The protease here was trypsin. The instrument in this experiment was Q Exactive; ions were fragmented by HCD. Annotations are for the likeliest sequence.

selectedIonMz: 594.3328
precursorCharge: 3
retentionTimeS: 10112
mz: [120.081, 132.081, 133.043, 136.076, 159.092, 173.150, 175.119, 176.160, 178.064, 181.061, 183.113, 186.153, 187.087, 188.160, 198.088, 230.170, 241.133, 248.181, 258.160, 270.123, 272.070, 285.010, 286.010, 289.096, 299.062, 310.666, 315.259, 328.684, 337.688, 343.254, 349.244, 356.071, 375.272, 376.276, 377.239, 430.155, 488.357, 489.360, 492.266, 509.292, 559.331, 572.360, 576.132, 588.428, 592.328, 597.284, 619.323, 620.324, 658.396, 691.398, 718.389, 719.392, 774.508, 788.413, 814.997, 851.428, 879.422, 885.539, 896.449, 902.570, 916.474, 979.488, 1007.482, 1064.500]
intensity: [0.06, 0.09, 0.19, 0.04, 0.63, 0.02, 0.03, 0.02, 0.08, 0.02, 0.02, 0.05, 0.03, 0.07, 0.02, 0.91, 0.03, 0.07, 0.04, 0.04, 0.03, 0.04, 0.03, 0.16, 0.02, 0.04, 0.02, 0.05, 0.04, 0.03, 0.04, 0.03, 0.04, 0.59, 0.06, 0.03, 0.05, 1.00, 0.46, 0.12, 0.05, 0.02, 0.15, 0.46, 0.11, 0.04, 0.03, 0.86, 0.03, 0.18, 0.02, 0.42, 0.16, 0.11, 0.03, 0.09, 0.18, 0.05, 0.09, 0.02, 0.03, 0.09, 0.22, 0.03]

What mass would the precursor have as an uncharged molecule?
Using (m/z − 1.00728) × 3, the mass is 1779.977 Da.

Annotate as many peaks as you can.
ion	m/z
y_1 +K(tmt)	376.276
y_2 +L	489.360
y_3 +V	588.428
y_4 +W	774.508
y_5 +Q	902.570
b_1 +(tmt)-F	377.239
b_2 +D	492.266
b_3 +Q	620.324
b_4 +V	719.392
b_5 +C(cam)	879.422
b_6 +Q	1007.482
y_5-NH3	885.539
a_1	349.244
a_3	592.328
a_4	691.398
a_5	851.428
a_6	979.488
int C(cam)Q	289.096
F immonium	120.081
C(cam) immonium	133.043
W immonium	159.092
tag ion	230.170

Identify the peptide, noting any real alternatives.
1. (tmt)-FDQVC(cam)QWVLK(tmt) (prob. 99%)